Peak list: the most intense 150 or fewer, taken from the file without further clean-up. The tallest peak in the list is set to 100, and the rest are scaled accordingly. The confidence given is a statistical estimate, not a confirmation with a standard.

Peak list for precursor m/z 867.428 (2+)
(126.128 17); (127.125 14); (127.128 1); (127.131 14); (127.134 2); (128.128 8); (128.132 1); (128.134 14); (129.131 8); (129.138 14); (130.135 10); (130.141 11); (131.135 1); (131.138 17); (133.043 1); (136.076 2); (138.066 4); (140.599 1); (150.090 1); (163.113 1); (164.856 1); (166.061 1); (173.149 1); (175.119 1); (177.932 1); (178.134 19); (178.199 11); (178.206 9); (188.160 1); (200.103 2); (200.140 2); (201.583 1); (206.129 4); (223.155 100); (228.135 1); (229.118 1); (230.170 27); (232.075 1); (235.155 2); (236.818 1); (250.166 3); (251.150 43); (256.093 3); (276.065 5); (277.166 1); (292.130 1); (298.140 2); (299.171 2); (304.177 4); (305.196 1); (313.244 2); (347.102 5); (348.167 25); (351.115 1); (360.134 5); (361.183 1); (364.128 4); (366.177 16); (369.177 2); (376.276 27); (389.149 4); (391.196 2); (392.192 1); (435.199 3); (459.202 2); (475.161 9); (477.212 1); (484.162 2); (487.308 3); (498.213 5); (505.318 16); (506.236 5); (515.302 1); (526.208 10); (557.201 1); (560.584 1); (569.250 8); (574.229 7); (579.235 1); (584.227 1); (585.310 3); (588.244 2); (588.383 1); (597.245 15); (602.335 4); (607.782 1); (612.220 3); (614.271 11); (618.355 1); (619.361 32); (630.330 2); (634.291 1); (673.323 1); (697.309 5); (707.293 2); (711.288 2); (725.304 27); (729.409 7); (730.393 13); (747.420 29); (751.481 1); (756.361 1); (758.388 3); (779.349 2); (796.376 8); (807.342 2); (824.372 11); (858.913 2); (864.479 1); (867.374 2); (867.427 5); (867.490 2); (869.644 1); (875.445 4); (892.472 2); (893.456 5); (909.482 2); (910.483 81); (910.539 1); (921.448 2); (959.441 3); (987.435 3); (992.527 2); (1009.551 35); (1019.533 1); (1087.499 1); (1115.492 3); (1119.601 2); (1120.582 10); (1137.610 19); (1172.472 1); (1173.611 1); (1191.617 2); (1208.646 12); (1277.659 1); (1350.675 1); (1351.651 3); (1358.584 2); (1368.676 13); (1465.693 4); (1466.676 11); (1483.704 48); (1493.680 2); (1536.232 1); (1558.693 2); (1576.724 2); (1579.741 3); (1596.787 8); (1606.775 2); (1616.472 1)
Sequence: HIDC(cam)AQVYQNEK(tmt), probability 99%
PTMs: carbamidomethylation on C4 and a TMT 6/10/11-plex tag on K12; Intensity explained: 83%; Cleavages seen: 11 of 11; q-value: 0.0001; From protein: Aldo-keto reductase family 1 member B1 (Akr1b1, P45376); Residues: 42-53; Precursor neutral mass: 1732.841 Da
Interpreted peaks: tag reporter 126.128, tag reporter 127.125, tag reporter 127.128, tag reporter 127.131, tag reporter 127.134, tag reporter 128.128, tag reporter 128.132, tag reporter 128.134, tag reporter 129.131, tag reporter 129.138, tag reporter 130.135, tag reporter 130.141, tag reporter 131.135, tag reporter 131.138, imm(C(cam)) 133.043, imm(Y) 136.076, internal AQ 200.103, internal QV-CO 200.140, a2+ 223.155, internal QV 228.135, internal ID 229.118, tag ion 230.170, internal C(cam)A 232.075, b2+ 251.150, internal DC(cam) 276.065, internal YQ 292.130, internal AQV 299.171, internal DC(cam)A 347.102, b3-H2O+ 348.167, internal C(cam)AQ 360.134, b3+ 366.177, y1+ 376.276, internal IDC(cam) 389.149, internal QVY 391.196, internal C(cam)AQV 459.202, internal DC(cam)AQ 475.161, y2-H2O+ 487.308, a4+ 498.213, y2+ 505.318, b4+ 526.208, a5+ 569.250, b5-H2O+ 579.235, b5+ 597.245, y3-NH3+ 602.335, y3+ 619.361, a6+ 697.309, b6-H2O+ 707.293, b6+ 725.304, y4-H2O+ 729.409, y4-NH3+ 730.393, y4+ 747.420, a7+ 796.376, b7-NH3+ 807.342, b7+ 824.372, precursor-NH3++ 858.913, precursor++ 867.427, y5-H2O+ 892.472, y5-NH3+ 893.456, y5+ 910.483, a8+ 959.441, b8+ 987.435, y6-NH3+ 992.527, y6+ 1009.551, a9+ 1087.499, b9+ 1115.492, y7-H2O+ 1119.601, y7-NH3+ 1120.582, y7+ 1137.610, y8-NH3+ 1191.617, y8+ 1208.646, y9-H2O+ 1350.675, y9-NH3+ 1351.651, b11+ 1358.584, y9+ 1368.676, y10-H2O+ 1465.693, y10-NH3+ 1466.676, y10+ 1483.704, y11+ 1596.787

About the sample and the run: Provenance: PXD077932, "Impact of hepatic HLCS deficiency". Source organism: Mus musculus. Proteins were subjected to digestion with trypsin. Precursors were fragmented using HCD; instrument: Orbitrap Fusion Lumos.